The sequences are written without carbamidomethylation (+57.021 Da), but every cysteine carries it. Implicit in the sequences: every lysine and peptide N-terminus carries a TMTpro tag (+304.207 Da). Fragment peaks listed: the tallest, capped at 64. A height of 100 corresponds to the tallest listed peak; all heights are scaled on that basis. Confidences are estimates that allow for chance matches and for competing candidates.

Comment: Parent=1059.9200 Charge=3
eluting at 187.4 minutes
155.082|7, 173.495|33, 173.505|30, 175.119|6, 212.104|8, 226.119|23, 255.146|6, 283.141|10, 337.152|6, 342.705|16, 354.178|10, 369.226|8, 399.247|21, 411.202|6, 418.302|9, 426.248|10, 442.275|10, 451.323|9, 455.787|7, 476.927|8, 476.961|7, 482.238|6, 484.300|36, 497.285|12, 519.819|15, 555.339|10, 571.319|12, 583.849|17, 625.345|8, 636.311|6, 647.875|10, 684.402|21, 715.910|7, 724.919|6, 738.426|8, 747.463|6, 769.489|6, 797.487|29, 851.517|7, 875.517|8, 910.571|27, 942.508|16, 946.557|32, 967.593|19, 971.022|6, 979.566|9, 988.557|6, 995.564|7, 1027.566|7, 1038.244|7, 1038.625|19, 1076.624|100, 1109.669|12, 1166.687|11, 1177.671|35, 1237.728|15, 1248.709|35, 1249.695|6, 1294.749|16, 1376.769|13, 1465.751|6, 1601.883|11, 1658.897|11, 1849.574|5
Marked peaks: 175.119 (y1 +R) | 369.226 (y3 +PP) | 426.248 (y4 +G) | 497.285 (y5 +A) | 625.345 (y6 +Q) | 738.426 (y7 +L) | 851.517 (y8 +L) | 979.566 (y10 +GA) | 1076.624 (y11 +P) | 1177.671 (y12 +T) | 1248.709 (y13 +A) | 1376.769 (y14 +Q) | 1601.883 (y16 +PQ) | 1658.897 (y17 +G) | 942.508 (y20++ +PGA) | 971.022 (y21++ +G) | 442.275 (b1 +H) | 571.319 (b2 +E) | 684.402 (b3 +L) | 342.705 (b3++) | 797.487 (b4 +L) | 399.247 (b4++) | 910.571 (b5 +L) | 455.787 (b5++) | 967.593 (b6 +G) | 484.300 (b6++) | 1038.625 (b7 +A) | 519.819 (b7++) | 1109.669 (b8 +A) | 555.339 (b8++) | 1166.687 (b9 +G) | 583.849 (b9++) | 1237.728 (b10 +A) | 1294.749 (b11 +G) | 647.875 (b11++) | 724.919 (b13++ +PG) | 255.146 (y2-NH3) | 715.910 (b13-H2O++) | 769.489 (a4) | 155.082 (internal GP) | 212.104 (internal GPG) | 226.119 (internal PQ) | 283.141 (internal GPQ) | 354.178 (internal PQQ) | 411.202 (internal GPQQ)
Potential peptides:
* HELLLGAAGAGPGAGPQQATPGALLQAGPPR [99%]
Molecular formula: C134[13C]7H230N40[15N]2O41; Calculated mass: 3176.7379 Da; Share of listed intensity explained: 78%; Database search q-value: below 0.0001; Protein: U5 small nuclear ribonucleoprotein 40 kDa protein (Snrnp40, Q6PE01); Species: Mus musculus; Neutral mass: 3176.738 Da; Residues the ladder does not order: P12-G13, P16-Q17, G22-A23

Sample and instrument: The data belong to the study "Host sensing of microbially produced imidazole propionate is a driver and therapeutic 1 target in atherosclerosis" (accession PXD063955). Organism: Mus musculus. Proteins were cut into peptides with trypsin. These are HCD spectra acquired on Orbitrap Fusion.